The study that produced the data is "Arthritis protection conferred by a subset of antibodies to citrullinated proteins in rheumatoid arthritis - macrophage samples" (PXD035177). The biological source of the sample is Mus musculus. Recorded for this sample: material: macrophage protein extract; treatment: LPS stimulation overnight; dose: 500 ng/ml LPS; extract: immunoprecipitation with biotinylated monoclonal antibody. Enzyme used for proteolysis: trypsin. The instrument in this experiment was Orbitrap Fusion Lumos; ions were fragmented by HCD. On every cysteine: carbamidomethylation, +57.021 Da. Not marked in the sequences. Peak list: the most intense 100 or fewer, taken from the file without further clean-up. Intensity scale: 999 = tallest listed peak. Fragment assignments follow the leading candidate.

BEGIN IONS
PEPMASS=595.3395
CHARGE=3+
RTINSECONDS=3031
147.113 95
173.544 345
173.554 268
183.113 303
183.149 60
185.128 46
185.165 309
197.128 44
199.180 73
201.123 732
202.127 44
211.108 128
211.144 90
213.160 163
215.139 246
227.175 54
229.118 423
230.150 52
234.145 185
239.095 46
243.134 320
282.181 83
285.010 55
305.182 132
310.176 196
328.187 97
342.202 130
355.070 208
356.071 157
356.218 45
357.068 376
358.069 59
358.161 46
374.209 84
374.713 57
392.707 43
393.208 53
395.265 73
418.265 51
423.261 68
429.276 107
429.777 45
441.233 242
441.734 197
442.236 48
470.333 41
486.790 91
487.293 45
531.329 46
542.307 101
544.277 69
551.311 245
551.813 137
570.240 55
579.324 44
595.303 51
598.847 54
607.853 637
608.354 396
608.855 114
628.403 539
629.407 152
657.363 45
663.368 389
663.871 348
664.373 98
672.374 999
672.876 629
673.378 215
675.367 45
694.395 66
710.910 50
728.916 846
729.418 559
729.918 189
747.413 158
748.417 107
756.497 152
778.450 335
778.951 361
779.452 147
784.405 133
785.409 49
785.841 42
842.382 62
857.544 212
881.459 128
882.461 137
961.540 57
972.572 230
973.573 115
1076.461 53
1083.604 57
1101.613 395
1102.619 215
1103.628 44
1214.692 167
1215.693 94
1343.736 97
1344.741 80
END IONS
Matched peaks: {"147.113": "y1", "234.145": "y2", "305.182": "y3", "418.265": "y4", "628.403": "y6", "756.497": "y7", "857.544": "y8", "429.276": "y8^2", "972.572": "y9", "486.790": "y9^2", "1101.613": "y10", "551.311": "y10^2", "1214.692": "y11", "607.853": "y11^2", "1343.736": "y12", "672.374": "y12^2", "728.916": "y13^2", "778.450": "y14^2", "229.118": "b2", "328.187": "b3", "1083.604": "y10-H2O", "542.307": "y10-H2O^2", "598.847": "y11-H2O^2", "663.368": "y12-H2O^2", "211.108": "b2-H2O", "310.176": "b3-H2O", "423.261": "b4-H2O", "675.367": "b12-NH3^2", "201.123": "a2", "183.149": "int(PL-CO)", "185.128": "int(LA)", "185.165": "int(VI-CO)", "199.180": "int(LL-CO)", "211.144": "int(PL)", "213.160": "int(VI)", "215.139": "int(IE-CO)", "227.175": "int(LL)", "230.150": "int(TK)", "243.134": "int(IE)", "342.202": "int(VIE)", "356.218": "int(IEI)", "358.161": "int(IED)", "395.265": "int(PLLA)", "202.127": "a2 M+1", "429.777": "y8^2 M+1", "487.293": "y9^2 M+1", "551.813": "y10^2 M+1", "608.354": "y11^2 M+1", "608.855": "y11^2 M+2", "629.407": "y6 M+1", "663.871": "y12-H2O^2 M+1", "664.373": "y12-H2O^2 M+2", "672.876": "y12^2 M+1", "673.378": "y12^2 M+2", "729.418": "y13^2 M+1", "729.918": "y13^2 M+2", "778.951": "y14^2 M+1", "779.452": "y14^2 M+2", "973.573": "y9 M+1", "1102.619": "y10 M+1", "1103.628": "y10 M+2", "1215.693": "y11 M+1", "1344.741": "y12 M+1"}
Proposed peptide: EVVIEIEDTKPLLASK [0.99]
Chemical formula: C80H138N18O27
Monoisotopic mass: 1782.9979 Da
Backbone bonds with an ion: 13 of 15
Protein: Myoferlin (Myof, Q69ZN7)
Protein positions: 1414-1429
Taxon: Mus musculus
Residues the ladder does not order: E1-V2, P11-L12